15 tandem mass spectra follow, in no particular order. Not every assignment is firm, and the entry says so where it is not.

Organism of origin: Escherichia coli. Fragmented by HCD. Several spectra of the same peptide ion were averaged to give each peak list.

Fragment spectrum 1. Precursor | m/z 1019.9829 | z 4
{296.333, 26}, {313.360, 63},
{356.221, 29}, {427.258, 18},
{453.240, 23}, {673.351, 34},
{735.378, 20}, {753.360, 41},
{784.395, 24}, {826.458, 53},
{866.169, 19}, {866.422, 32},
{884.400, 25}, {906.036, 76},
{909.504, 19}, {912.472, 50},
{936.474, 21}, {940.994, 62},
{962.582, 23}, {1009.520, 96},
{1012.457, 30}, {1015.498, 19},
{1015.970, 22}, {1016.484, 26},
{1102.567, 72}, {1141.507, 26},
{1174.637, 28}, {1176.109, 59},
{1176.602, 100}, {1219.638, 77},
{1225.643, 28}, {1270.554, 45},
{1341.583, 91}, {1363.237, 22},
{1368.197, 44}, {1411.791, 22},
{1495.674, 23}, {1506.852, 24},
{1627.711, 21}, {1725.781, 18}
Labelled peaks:
m/z 1176.602: y18++
m/z 1341.583: b11
m/z 826.458: y13++
m/z 1270.554: b10
m/z 753.360: b6
m/z 1012.457: b8
m/z 1141.507: b9
m/z 884.400: b7
m/z 1495.674: b13
m/z 453.240: b4
m/z 936.474: y23+++
m/z 1015.498: precursor-H2O++++
m/z 1725.781: b15
Match: Q(-17.03)LDLYHMQEEAPGMVFWHN(+0.98)DGWTIFRELEVFVR (80%); Q(-17.03)LDLYHMQ(+0.98)EEAPGMVFWHNDGWTIFRELEVFVR (5%)
Protein match: Threonine--tRNA ligase (thrS, P0A8M3)

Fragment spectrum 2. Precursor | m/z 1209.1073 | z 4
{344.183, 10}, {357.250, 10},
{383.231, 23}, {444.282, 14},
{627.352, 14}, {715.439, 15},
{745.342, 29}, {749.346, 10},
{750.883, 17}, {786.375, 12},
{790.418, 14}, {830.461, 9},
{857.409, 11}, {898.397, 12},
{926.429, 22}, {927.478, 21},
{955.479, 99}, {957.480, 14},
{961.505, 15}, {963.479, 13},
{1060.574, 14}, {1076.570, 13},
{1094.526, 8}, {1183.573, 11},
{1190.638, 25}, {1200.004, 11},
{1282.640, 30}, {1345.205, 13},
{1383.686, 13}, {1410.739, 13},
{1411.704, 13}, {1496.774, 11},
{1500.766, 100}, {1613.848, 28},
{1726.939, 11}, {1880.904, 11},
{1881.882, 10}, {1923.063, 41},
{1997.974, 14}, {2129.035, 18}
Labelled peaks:
m/z 1500.766: y14
m/z 955.479: b8
m/z 1923.063: y18
m/z 1282.640: b11
m/z 745.342: b6
m/z 1613.848: y15
m/z 927.478: a8
m/z 750.883: y14++
m/z 961.505: y9
m/z 715.439: y7
m/z 444.282: y4
m/z 1997.974: b18
m/z 1060.574: y10
m/z 1345.205: y25++
m/z 1383.686: b12
m/z 1183.573: b10
m/z 1880.904: b17-H2O
m/z 1726.939: y16
m/z 1496.774: b13
m/z 344.183: internal TLE
m/z 1881.882: b17-NH3
m/z 357.250: y3
m/z 830.461: y8
Match: Q(-17.03)RYWGAPIPMVTLEDGTVM(+15.99)PTPDDQLPVILPEDVVMDGITSPIK (90%)
PTMs: cyclisation to pyroglutamate on Q1 and oxidation on M19
Backbone bonds with an ion: 18 of 43
Protein match: Leucine--tRNA ligase (leuS, P07813)

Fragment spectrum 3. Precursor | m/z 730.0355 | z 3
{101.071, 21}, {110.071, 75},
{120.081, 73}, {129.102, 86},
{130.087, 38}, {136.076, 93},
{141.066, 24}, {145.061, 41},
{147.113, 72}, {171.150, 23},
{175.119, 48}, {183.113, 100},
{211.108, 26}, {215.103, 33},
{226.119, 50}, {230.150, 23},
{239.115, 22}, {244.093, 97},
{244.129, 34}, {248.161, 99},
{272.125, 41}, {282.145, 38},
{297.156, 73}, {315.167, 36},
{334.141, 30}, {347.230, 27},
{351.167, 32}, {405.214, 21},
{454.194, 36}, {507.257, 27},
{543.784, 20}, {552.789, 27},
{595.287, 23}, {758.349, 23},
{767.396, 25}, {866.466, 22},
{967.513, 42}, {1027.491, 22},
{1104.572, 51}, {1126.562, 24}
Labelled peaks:
m/z 183.113: a2
m/z 248.161: y2
m/z 244.093: internal AN(+0.98)G
m/z 136.076: Imm-Y
m/z 129.102: y1-H2O
m/z 110.071: Imm-H
m/z 120.081: Imm-F
m/z 147.113: y1
m/z 1104.572: y9
m/z 967.513: y8
m/z 272.125: internal N(+0.98)GV
m/z 282.145: b3
m/z 130.087: y1-NH3
m/z 454.194: b5
m/z 215.103: internal VD
m/z 334.141: internal DAF
m/z 347.230: y3
m/z 552.789: y9++
m/z 211.108: b2
m/z 767.396: y6
m/z 230.150: y2-H2O
m/z 866.466: y7
m/z 239.115: internal HT
m/z 101.071: Imm-Q
m/z 543.784: y9-H2O++
Match: Q(-17.03)VAN(+0.98)GVVDAFVHTVEQYVTK (99%)
PTMs: cyclisation to pyroglutamate on Q1 and deamidation on N4
Backbone bonds with an ion: 10 of 19
Protein match: NADPH-dependent aldehyde reductase YqhD (yqhD, Q46856)

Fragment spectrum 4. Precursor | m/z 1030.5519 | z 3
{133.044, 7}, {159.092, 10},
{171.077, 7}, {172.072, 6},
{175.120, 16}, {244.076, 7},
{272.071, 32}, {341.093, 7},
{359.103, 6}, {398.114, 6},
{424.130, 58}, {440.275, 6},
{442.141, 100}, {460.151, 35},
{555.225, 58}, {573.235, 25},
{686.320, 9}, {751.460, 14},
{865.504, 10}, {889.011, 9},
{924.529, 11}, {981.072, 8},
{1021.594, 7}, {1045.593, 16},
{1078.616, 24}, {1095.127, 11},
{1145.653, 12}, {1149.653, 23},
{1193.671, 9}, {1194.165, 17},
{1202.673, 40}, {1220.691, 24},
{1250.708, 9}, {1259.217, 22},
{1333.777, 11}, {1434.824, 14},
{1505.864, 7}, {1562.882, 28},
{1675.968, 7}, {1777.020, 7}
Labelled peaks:
m/z 442.141: b4-H2O
m/z 555.225: b5-H2O
m/z 1202.673: y24++
m/z 460.151: b4
m/z 272.071: b2
m/z 1562.882: y16
m/z 573.235: b5
m/z 1220.691: y12
m/z 1078.616: y10
m/z 1149.653: y11
m/z 1259.217: y25++
m/z 1194.165: y24-NH3++
m/z 1045.593: y21++
m/z 175.120: y1
m/z 1434.824: y14
m/z 751.460: y6
m/z 1145.653: y23++
m/z 1333.777: y13
m/z 1095.127: y22++
m/z 924.529: y19++
m/z 865.504: y7
m/z 889.011: y18++
m/z 1250.708: y25-NH3++
m/z 686.320: b6
m/z 1193.671: y24-H2O++
m/z 981.072: y20++
m/z 1777.020: y18
m/z 1675.968: y17
m/z 244.076: a2
m/z 1505.864: y15
m/z 341.093: b3-H2O
m/z 1021.594: y9
m/z 133.044: Imm-C(cam)
m/z 440.275: y3
m/z 359.103: b3
Match: Q(-17.03)C(+57.02)STLINTVELATLGATLAAGGVNPLTHKR (99%)
PTMs: cyclisation to pyroglutamate on Q1 and carbamidomethylation on C2
Backbone bonds with an ion: 24 of 29

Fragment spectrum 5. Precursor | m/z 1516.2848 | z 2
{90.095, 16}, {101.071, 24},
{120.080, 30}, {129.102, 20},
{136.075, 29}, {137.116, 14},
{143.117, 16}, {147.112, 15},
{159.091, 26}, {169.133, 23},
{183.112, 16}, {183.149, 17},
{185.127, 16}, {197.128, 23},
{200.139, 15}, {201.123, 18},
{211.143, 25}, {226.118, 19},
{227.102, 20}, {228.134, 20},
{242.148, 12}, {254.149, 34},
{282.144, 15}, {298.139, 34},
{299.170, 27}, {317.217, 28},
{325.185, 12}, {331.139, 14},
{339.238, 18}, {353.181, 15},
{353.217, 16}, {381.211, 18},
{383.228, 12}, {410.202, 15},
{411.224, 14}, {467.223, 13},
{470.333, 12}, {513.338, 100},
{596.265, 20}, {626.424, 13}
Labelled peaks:
m/z 513.338: y5
m/z 254.149: internal PVG
m/z 136.075: Imm-Y
m/z 317.217: y3
m/z 299.170: b3
m/z 159.091: Imm-W
m/z 101.071: a1
m/z 228.134: b2
m/z 129.102: y1-H2O
m/z 381.211: b4-NH3
m/z 147.112: y1
m/z 282.144: b3-NH3
m/z 200.139: a2
m/z 331.139: internal SGW
m/z 626.424: y6
Match: QVAVSGWQEN(+0.98)SGVSLEQLVETYLPVGLK (60%)

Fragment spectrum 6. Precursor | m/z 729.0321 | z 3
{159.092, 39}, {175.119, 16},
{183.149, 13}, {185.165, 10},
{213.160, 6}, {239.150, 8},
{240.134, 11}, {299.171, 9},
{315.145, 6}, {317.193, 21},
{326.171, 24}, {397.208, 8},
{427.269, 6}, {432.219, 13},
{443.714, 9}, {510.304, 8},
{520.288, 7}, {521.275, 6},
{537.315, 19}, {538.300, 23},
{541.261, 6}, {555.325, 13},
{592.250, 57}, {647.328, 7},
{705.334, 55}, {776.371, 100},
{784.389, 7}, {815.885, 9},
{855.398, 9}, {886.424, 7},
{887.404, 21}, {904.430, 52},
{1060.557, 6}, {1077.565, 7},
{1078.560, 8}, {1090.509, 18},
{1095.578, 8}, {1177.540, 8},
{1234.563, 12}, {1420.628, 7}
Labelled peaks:
m/z 776.371: y7
m/z 592.250: y5
m/z 705.334: y6
m/z 904.430: y8
m/z 159.092: Imm-W
m/z 326.171: internal PLD
m/z 538.300: b5-NH3
m/z 317.193: y3
m/z 887.404: y8-NH3
m/z 537.315: b5-H2O
m/z 1090.509: y9
m/z 175.119: y1
m/z 555.325: b5
m/z 432.219: y4
m/z 1234.563: y11
m/z 240.134: b2-NH3
m/z 299.171: internal QGI
m/z 815.885: y15++
m/z 443.714: y8-H2O++
m/z 1078.560: b11-NH3
m/z 1095.578: b11
m/z 239.150: b2-H2O
m/z 397.208: internal PLDA
m/z 1177.540: y10
m/z 1077.565: b11-H2O
m/z 1420.628: y13
m/z 886.424: y8-H2O
m/z 315.145: internal WQ
m/z 541.261: internal PLDAGS
m/z 427.269: internal KQGI
Match: QKQGIPLDAGSWQAIC(+57.02)DAAR (99%)
PTMs: carbamidomethylation on C16
Backbone bonds with an ion: 12 of 19
Protein match: Hydroxycarboxylate dehydrogenase B (hcxB, P30178)

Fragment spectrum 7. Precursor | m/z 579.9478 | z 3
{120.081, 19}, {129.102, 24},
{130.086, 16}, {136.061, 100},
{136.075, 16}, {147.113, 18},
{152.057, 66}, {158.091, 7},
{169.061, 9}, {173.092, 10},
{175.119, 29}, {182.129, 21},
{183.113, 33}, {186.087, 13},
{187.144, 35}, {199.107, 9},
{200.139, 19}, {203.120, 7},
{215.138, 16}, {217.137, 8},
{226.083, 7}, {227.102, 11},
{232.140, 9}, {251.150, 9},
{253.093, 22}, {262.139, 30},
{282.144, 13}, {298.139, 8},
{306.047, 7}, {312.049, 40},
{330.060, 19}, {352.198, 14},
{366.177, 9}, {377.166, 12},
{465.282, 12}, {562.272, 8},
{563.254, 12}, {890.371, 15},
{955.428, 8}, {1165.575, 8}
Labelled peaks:
m/z 262.139: y2
m/z 129.102: y1-H2O
m/z 200.139: a2
m/z 147.113: y1
m/z 130.086: y1-NH3
m/z 890.371: y8
m/z 352.198: b4-H2O
m/z 282.144: b3-NH3
m/z 377.166: y3
m/z 465.282: b5-H2O
Match: QVAAILHDPEASEN(+0.98)DK (90%)
PTMs: deamidation on N14
Backbone bonds with an ion: 4 of 15
Protein match: Fumarate hydratase class I, anaerobic (fumB, P14407)

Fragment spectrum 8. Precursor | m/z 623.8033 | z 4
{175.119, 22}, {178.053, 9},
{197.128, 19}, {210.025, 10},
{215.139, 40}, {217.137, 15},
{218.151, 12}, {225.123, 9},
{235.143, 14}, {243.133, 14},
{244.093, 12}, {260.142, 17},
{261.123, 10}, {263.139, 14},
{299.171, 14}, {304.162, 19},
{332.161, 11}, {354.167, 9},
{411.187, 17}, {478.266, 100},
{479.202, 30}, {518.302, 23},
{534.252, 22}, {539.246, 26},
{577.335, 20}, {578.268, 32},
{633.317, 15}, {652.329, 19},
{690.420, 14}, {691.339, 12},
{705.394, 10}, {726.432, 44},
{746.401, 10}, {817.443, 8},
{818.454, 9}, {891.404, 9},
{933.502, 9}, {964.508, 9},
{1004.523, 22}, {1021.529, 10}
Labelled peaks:
m/z 534.252: y4
m/z 175.119: y1
m/z 304.162: y2
m/z 633.317: y5
m/z 1021.529: y9
m/z 746.401: y6
m/z 225.123: b2-NH3
m/z 964.508: y8
m/z 817.443: y7
Match: QINN(+0.98)HNANEAINHGFALVTEER (20%); QINNHN(+0.98)ANEAINHGFALVTEER (20%); QIN(+0.98)NHNANEAINHGFALVTEER (20%); QINNHNANEAIN(+0.98)HGFALVTEER (15%)

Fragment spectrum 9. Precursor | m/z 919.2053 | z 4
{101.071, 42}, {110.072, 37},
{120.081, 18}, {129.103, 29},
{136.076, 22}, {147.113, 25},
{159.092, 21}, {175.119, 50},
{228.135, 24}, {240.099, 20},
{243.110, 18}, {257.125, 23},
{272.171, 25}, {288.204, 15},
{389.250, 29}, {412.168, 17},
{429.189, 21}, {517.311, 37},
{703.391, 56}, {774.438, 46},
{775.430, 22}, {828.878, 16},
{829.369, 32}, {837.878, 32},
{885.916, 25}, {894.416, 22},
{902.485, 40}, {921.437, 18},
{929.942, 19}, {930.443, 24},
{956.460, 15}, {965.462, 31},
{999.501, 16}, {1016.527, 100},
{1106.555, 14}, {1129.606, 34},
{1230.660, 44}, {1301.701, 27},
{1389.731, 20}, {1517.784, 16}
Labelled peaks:
m/z 1016.527: y8
m/z 703.391: y5
m/z 175.119: y1
m/z 774.438: y6
m/z 1230.660: y10
m/z 101.071: a1
m/z 902.485: y7
m/z 110.072: Imm-H
m/z 517.311: y4
m/z 1129.606: y9
m/z 837.878: b15++
m/z 829.369: b15-NH3++
m/z 965.462: b18++
m/z 389.250: y3
m/z 1301.701: y11
m/z 885.916: b16-NH3++
m/z 930.443: b17++ isotope
m/z 228.135: internal VQ
m/z 257.125: b6+++
m/z 136.076: Imm-Y
m/z 894.416: b16++
m/z 775.430: y6 isotope
m/z 429.189: b3
m/z 159.092: Imm-W
m/z 929.942: b17++
m/z 120.081: Imm-F
m/z 921.437: b17-NH3++
m/z 243.110: internal NQ
m/z 412.168: b3-NH3
m/z 1517.784: y13
m/z 999.501: y8-NH3
m/z 828.878: b15-H2O++
m/z 288.204: y2
m/z 956.460: b18-H2O++
Match: QYHPDKFASGSQAEQLAAVQQ(+0.98)SATINQAWQTLR (60%); QYHPDKFASGSQAEQLAAVQ(+0.98)QSATINQAWQTLR (25%); QYHPDKFASGSQAEQLAAVQQSATIN(+0.98)QAWQTLR (10%)
Protein match: Co-chaperone protein HscB (hscB, P0A6L9)

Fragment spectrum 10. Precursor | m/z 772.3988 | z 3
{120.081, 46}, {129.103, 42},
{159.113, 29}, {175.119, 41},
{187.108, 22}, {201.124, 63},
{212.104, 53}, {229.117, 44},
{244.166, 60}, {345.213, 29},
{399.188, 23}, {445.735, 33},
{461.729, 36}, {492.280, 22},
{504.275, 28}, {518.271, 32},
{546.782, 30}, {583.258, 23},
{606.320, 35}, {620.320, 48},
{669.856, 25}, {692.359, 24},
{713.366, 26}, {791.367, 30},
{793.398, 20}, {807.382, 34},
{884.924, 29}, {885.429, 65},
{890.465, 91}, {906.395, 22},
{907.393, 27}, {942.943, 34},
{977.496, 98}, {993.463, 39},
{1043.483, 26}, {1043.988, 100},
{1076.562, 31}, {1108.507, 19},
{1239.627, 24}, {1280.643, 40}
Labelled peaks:
m/z 977.496: y9
m/z 890.465: y8
m/z 244.166: y2
m/z 212.104: b2
m/z 620.320: b11++
m/z 120.081: Imm-F
m/z 129.103: y1-H2O
m/z 1280.643: y12
m/z 461.729: b8++
m/z 445.735: y8++
m/z 518.271: b9++
m/z 1076.562: y10
m/z 546.782: b10++
m/z 159.113: internal VS-CO
m/z 345.213: y3
m/z 713.366: b13++
m/z 669.856: b12++
m/z 1239.627: b11
m/z 692.359: y6
m/z 583.258: internal PYHGQ
m/z 399.188: internal PTAE
m/z 492.280: y4
m/z 187.108: internal VS
m/z 793.398: y7
Match: PNKPYHGQIGFVSPTAEFTPK (99%)
PTMs: none
Backbone bonds with an ion: 12 of 20

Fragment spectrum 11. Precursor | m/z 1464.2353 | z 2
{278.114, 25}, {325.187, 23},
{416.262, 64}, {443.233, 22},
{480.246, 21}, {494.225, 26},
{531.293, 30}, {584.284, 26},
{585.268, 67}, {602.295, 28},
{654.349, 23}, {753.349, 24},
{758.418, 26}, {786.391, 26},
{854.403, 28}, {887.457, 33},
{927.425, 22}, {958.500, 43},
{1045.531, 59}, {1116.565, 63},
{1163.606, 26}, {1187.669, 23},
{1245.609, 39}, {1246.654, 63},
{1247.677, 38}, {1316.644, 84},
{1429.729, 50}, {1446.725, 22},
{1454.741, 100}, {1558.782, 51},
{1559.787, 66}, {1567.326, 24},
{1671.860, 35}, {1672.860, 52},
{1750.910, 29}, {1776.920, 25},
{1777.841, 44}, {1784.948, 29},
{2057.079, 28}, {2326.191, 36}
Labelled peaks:
m/z 1316.644: y13
m/z 585.268: b5-H2O
m/z 1559.787: y15 isotope
m/z 416.262: y4
m/z 1116.565: y11
m/z 1045.531: y10
m/z 1672.860: y16 isotope
m/z 1558.782: y15
m/z 1429.729: y14
m/z 958.500: y9
m/z 1245.609: y12
m/z 1671.860: y16
m/z 887.457: y8
m/z 531.293: y5
m/z 1784.948: y17
m/z 854.403: b8-H2O
m/z 758.418: y7
m/z 753.349: b7-H2O
m/z 325.187: b3
Match: QPVYN(+0.98)PATGDVLLEIAEASAEQVDAAVR (99%)
PTMs: deamidation on N5
Backbone bonds with an ion: 14 of 27
Protein match: Gamma-aminobutyraldehyde dehydrogenase (patD, P77674)

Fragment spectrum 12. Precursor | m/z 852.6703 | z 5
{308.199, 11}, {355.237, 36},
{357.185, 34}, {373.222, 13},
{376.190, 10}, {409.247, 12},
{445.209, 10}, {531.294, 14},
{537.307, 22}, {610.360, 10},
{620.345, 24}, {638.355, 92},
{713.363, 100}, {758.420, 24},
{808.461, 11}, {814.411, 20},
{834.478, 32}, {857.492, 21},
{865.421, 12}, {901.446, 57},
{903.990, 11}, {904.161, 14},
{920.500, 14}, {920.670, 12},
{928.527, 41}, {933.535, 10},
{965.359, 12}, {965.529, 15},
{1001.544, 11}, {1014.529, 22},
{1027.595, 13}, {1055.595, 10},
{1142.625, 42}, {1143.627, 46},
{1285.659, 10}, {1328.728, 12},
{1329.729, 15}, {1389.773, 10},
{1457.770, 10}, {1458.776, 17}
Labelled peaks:
m/z 713.363: y6
m/z 901.446: y8
m/z 355.237: b3
m/z 357.185: y6++
m/z 1014.529: y9
m/z 814.411: y7
m/z 1458.776: b12-NH3
m/z 373.222: y3
m/z 1055.595: y19++
m/z 933.535: y17++
Match: QLLPIYDKPMIYYPLSTLMLAGIRDILIISTPQDTPR (60%)

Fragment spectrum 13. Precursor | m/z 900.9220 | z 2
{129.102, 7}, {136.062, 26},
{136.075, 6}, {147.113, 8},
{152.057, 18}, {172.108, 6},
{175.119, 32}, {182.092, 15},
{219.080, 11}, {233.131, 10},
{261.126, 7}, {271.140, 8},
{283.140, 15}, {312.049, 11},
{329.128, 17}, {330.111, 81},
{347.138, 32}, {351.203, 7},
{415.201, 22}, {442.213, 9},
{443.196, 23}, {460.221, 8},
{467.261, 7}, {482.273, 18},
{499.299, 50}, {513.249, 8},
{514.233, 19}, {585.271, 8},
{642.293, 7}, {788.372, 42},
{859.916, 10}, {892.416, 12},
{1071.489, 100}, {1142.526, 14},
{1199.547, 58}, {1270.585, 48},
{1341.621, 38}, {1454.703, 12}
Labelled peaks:
m/z 1071.489: y9
m/z 330.111: b3-NH3
m/z 1199.547: y11
m/z 499.299: y4
m/z 1270.585: y12
m/z 788.372: y6
m/z 1341.621: y13
m/z 347.138: b3
m/z 175.119: y1
m/z 443.196: b4-NH3
m/z 514.233: b5-NH3
m/z 482.273: y4-NH3
m/z 329.128: b3-H2O
m/z 182.092: b2-H2O
m/z 283.140: b3-CH4SO
m/z 1142.526: y10
m/z 892.416: precursor-NH3++
m/z 1454.703: y14
m/z 219.080: internal AM(+15.99)
m/z 233.131: internal M(+15.99)I-CO
m/z 442.213: b4-H2O
m/z 460.221: b4
m/z 271.140: internal AAGA
m/z 585.271: b6-NH3
m/z 513.249: b5-H2O
m/z 467.261: b5-CH4SO
m/z 261.126: internal M(+15.99)I
m/z 642.293: b7-NH3
m/z 172.108: a2
Match: QAM(+15.99)IAAGAPADC(+57.02)EPQVR (99%)
PTMs: oxidation on M3 and carbamidomethylation on C12
Backbone bonds with an ion: 9 of 16
Protein match: Arginine--tRNA ligase (argS, P11875)

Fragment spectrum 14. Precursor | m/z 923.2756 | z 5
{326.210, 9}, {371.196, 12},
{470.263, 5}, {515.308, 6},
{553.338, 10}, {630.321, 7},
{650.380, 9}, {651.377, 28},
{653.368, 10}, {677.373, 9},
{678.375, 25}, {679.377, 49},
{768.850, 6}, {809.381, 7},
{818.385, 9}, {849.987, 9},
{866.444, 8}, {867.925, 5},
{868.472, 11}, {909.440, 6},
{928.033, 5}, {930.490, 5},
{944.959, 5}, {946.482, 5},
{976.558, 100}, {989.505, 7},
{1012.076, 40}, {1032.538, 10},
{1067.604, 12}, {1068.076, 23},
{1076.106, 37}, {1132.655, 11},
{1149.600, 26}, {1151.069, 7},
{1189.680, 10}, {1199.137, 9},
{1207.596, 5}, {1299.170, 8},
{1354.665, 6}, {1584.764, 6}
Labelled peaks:
m/z 976.558: y18++
m/z 1012.076: y19++
m/z 1076.106: y20++
m/z 651.377: y18+++
m/z 1067.604: y20-NH3++
m/z 1132.655: y21++
m/z 1189.680: y22++
m/z 818.385: b15++
m/z 849.987: y15++
m/z 809.381: b15-H2O++
m/z 909.440: b17-H2O++
m/z 768.850: b14++
m/z 928.033: y17++
m/z 867.925: b16++
m/z 944.959: b18-H2O++
Match: QEPTDTPVSHDDTIVVTAAEQNLQAPGVSTITADEIRKNPVVR (90%)
PTMs: none
Backbone bonds with an ion: 10 of 42

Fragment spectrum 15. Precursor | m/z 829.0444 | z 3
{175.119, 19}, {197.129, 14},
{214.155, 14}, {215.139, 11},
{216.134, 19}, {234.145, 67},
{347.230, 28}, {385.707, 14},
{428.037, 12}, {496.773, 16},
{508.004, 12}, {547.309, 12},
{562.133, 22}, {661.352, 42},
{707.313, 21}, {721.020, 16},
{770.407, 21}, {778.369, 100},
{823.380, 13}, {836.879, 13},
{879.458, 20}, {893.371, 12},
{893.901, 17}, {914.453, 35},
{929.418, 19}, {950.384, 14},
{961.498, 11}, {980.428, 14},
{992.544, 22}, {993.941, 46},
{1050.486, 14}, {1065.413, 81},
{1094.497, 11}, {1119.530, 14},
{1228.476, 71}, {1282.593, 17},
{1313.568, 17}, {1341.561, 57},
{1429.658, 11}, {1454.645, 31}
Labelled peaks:
m/z 175.119: y1
m/z 1282.593: y10
m/z 197.129: a2
m/z 1119.530: y9
m/z 823.380: precursor-NH3+++
m/z 1429.658: y11
Match: Q(-17.03)LAQQLN(+0.98)M(+15.99)EFYDSDQEIEKR (60%)